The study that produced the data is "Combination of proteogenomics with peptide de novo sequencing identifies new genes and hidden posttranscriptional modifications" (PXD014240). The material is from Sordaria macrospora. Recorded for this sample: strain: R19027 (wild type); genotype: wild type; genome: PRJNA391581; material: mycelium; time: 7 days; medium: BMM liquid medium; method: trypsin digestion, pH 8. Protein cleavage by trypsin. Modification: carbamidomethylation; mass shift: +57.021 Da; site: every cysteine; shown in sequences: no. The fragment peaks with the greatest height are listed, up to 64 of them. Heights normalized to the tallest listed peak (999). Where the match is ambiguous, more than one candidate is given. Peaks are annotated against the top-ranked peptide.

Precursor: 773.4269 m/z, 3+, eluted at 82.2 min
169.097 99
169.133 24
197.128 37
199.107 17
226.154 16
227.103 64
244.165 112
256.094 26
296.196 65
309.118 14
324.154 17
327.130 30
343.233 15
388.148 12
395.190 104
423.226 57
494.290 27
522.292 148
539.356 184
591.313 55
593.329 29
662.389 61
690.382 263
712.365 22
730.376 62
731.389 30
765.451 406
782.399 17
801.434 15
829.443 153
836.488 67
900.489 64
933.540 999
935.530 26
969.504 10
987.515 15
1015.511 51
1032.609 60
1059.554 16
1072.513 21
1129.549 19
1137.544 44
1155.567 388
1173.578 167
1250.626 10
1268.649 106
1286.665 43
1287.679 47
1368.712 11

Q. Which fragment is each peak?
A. [(933.540, "y9"), (765.451, "y7"), (1155.567, "b11-H2O"), (539.356, "y5"), (1173.578, "b11"), (829.443, "b7"), (522.292, "int. PEPVV"), (244.165, "y2"), (1268.649, "b12-H2O"), (395.190, "int. PAPE"), (169.097, "int. PA"), (836.488, "y8"), (296.196, "int. PVV"), (227.103, "int. PE"), (900.489, "b8"), (730.376, "b6"), (1032.609, "y10"), (423.226, "int. PEPV"), (591.313, "int. PAPEPV"), (1015.511, "b9"), (1287.679, "b12 isotope"), (1286.665, "b12"), (197.128, "int. VP"), (169.133, "int. VP-CO"), (712.365, "b6-H2O"), (324.154, "int. PEP"), (199.107, "int. PE-CO"), (226.154, "y2-H2O"), (343.233, "y3"), (987.515, "a9"), (1368.712, "b13-NH3")]

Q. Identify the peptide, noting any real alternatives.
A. (pyro)-QVYDKLVADGTIVPAPEPVVPK
Match probability: 99%